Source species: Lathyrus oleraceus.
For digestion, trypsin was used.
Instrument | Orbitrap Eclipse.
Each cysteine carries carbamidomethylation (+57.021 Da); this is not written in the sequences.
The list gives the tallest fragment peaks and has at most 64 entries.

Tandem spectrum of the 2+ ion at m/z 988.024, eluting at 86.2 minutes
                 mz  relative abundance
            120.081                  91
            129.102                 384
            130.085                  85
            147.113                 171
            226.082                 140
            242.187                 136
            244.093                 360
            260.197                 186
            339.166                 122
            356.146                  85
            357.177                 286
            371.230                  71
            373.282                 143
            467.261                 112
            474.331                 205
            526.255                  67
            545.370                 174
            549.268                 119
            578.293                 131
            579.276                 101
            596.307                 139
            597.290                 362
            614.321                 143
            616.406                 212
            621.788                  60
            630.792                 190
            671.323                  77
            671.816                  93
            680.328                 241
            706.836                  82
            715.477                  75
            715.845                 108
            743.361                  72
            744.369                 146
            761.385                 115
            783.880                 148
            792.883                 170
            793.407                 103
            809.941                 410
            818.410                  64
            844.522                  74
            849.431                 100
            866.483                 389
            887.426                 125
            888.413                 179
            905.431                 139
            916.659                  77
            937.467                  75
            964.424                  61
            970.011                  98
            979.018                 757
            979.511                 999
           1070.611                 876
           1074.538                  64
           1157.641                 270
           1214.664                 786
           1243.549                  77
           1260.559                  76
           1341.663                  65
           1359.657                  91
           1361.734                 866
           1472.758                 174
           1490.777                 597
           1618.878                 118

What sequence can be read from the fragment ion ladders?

From precursor m/z 988.024 and charge 2+, the neutral mass comes to 1974.033 Da.

The y series is read from the C-terminus and starts from water plus a proton (19.018):
y1 147.113: +128.095 = K
y2 260.197: +113.084 = L/I
y3 373.282: +113.085 = L/I
y4 474.331: +101.049 = T
y5 545.370: +71.039 = A
y6 616.406: +71.036 = A
y7 715.477: +99.071 = V
y8 844.522: +129.045 = E
y10 1070.611: +226.089 = a mass that would fit E + P
y11 1157.641: +87.030 = S
y12 1214.664: +57.023 = G
y13 1361.734: +147.070 = F
y14 1490.777: +129.043 = E
y15 1618.878: +128.101 = K
Remaining mass between the last y ion and MH+: 356.16 = a gap, not read here

b ladder, starting at 1.007 for a proton, read from the N-terminus:
b2 244.093: +243.086 = a mass that would fit D + Q, or E + N, or G + W
b3 357.177: +113.084 = L/I
b5 614.321: +257.144 = a mass that would fit E + K, or R + T
b6 761.385: +147.064 = F
b7 818.410: +57.025 = G
b8 905.431: +87.021 = S
b? 1359.657: +454.226 = a gap, not read here

From these steps alone: <243.086>LKEFGS<226.089>EVAATLLK. L = Leu or Ile.

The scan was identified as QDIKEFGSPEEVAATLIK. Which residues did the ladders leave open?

QD weighs 243.086, for the gap of 243.086.
PE weighs 226.095, for the gap of 226.089.
Peptide mass: 1974.031 Da (calculated).

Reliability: 0.99
Fragment annotation: 120.081 [imm(F)], 129.102 [y(1)-H2O], 130.085 [y(1)-NH3], 147.113 [y(1)], 226.082 [b(2)-H2O], 242.187 [y(2)-H2O], 244.093 [b(2)], 260.197 [y(2)], 339.166 [b(3)-H2O], 356.146 [int PEE], 357.177 [b(3)], 371.230 [int IKE], 373.282 [y(3)], 467.261 [b(4)-H2O], 474.331 [y(4)], 526.255 [int PEEVA], 545.370 [y(5)], 596.307 [b(5)-H2O], 597.290 [b(5)-NH3], 614.321 [b(5)], 616.406 [y(6)], 621.788 [b(11)-H2O 2+], 630.792 [b(11) 2+], 671.323 [b(12)-H2O 2+], 671.816 [b(12)-NH3 2+], 680.328 [b(12) 2+], 706.836 [b(13)-H2O 2+], 715.477 [y(7)], 715.845 [b(13) 2+], 761.385 [b(6)], 792.883 [b(15)-H2O 2+], 809.941 [y(15) 2+], 818.410 [b(7)], 844.522 [y(8)], 849.431 [b(16)-H2O 2+], 866.483 [y(16) 2+], 887.426 [b(8)-H2O], 888.413 [b(8)-NH3], 905.431 [b(8)], 979.018 [prec-H2O 2+], 979.511 [prec-NH3 2+], 1070.611 [y(10)], 1157.641 [y(11)], 1214.664 [y(12)], 1243.549 [b(11)-NH3], 1359.657 [b(12)], 1361.734 [y(13)], 1472.758 [y(14)-H2O], 1490.777 [y(14)], 1618.878 [y(15)]